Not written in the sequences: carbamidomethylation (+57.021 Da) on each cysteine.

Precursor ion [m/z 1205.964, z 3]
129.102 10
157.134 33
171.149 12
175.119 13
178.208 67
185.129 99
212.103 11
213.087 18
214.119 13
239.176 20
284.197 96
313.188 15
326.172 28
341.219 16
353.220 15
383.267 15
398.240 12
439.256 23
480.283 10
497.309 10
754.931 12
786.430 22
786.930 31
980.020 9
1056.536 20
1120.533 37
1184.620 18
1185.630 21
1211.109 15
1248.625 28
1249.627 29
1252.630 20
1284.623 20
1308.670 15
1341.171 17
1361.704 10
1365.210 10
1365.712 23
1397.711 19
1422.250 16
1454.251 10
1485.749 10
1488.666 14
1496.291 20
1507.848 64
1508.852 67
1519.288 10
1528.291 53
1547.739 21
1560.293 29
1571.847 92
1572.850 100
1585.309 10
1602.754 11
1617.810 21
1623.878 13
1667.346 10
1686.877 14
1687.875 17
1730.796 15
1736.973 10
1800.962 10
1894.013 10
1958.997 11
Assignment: unknown
Measured neutral mass: 3614.870 Da

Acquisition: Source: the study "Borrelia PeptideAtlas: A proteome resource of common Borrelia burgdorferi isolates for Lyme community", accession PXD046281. Sample: Borreliella burgdorferi.